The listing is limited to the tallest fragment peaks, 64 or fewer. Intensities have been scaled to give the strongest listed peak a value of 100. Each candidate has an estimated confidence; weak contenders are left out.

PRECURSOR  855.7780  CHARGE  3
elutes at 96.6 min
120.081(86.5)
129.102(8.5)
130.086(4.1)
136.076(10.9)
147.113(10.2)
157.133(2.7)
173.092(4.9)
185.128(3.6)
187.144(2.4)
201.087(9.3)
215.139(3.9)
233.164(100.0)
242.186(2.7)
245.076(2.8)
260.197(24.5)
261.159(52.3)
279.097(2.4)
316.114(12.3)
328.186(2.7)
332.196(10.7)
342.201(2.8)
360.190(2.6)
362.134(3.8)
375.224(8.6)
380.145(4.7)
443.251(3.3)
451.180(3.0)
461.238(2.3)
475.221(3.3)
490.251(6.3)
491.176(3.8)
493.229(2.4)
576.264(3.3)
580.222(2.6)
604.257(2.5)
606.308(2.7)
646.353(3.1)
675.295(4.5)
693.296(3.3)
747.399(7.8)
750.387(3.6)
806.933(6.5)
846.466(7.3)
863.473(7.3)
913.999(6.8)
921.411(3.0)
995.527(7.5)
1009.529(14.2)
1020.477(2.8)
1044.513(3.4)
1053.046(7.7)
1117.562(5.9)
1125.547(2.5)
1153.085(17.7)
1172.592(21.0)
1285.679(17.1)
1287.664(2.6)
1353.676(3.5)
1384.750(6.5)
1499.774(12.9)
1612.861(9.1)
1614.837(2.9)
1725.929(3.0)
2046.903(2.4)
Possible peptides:
- FLAEDYTLLDVLYYVTRDDLK - 0.99
Theoretical neutral mass: 2564.3050 Da
Intensity explained: 92%
Cleavages seen: 19 of 20
From protein: Mitogen-activated protein kinase kinase kinase 5 (MAP3K5, Q99683)
Position in protein: 1330-1350
Protein's organism: Homo sapiens
Measured neutral mass: 2564.312 Da
Order not shown by the fragments: F1-L2
Identified fragments: 147.113 (y(1)), 260.197 (y(2)), 375.224 (y(3)), 490.251 (y(4)), 646.353 (y(5)), 747.399 (y(6)), 846.466 (y(7)), 1009.529 (y(8)), 1172.592 (y(9)), 1285.679 (y(10)), 1384.750 (y(11)), 1499.774 (y(12)), 750.387 (y(12)(2+)), 1612.861 (y(13)), 806.933 (y(13)(2+)), 1725.929 (y(14)), 863.473 (y(14)(2+)), 913.999 (y(15)(2+)), 995.527 (y(16)(2+)), 1053.046 (y(17)(2+)), 1117.562 (y(18)(2+)), 1153.085 (y(19)(2+)), 261.159 (b(2)), 332.196 (b(3)), 461.238 (b(4)), 576.264 (b(5)), 129.102 (y(1)-H2O), 130.086 (y(1)-NH3), 242.186 (y(2)-H2O), 233.164 (a(2)), 157.133 (internal LA-CO), 173.092 (internal AE-CO), 185.128 (internal LA), 187.144 (internal TL-CO), 201.087 (internal AE), 215.139 (internal TL), 245.076 (internal ED), 279.097 (internal DY), 316.114 (internal AED), 328.186 (internal LDV), 342.201 (internal LLD), 362.134 (internal DYT-H2O), 380.145 (internal DYT), 443.251 (internal TLLD), 493.229 (internal DYTL), 120.081 (imm(F)), 136.076 (imm(Y))

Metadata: This one is from Homo sapiens. Sample conditions: tag: FLAG. Proteolysis was carried out with trypsin. The method of fragmentation was HCD.